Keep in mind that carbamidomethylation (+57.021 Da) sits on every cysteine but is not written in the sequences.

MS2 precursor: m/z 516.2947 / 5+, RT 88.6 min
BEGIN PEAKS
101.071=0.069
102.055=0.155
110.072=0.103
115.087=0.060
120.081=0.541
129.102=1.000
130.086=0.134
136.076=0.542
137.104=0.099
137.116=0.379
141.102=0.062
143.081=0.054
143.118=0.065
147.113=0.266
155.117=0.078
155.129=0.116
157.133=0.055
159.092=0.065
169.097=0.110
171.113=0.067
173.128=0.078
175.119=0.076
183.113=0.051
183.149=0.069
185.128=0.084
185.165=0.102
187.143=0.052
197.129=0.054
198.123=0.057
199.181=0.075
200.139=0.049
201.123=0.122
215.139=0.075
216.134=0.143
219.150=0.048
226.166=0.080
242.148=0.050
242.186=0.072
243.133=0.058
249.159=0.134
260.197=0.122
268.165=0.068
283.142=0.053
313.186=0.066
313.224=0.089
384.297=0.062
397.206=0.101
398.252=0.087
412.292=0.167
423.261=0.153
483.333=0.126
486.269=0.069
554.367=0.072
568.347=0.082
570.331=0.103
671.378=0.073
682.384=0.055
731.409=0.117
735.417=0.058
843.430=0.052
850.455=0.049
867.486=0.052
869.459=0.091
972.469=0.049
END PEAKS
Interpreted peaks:
imm. Q	101.071
imm. E	102.055
imm. F	120.081
y1-H2O	129.102
y1-NH3	130.086
imm. Y	136.076
y1	147.113
int. AVA	242.148
b2	242.186
y2	260.197
int. PAV	268.165
int. SKP	313.186
b3	313.224
a4	384.297
int. PAVE	397.206
b4	412.292
y3	423.261
b5	483.333
b6	554.367
y4	570.331
y5	671.378
y7	843.430
y15 2+	869.459
y8	972.469
Ranked matches:
* KIAVAAASKPAVEIKQEGDTFYIK - 99%
Modifications: none | Precursor mass error: +6.1 ppm | From protein: Cellular retinoic acid-binding protein 2 (CRABP2, P29373) | Location: 31-54 | Organism: Homo sapiens | Residues whose order the peaks leave open: K1-I2, A7-K9, P10-Q16, G18-D19

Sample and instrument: Sample organism: Homo sapiens. Sample conditions: material: breast tumour tissue (FFPE) spiked with super-SILAC mix. Protease used: trypsin. Fragmentation: HCD.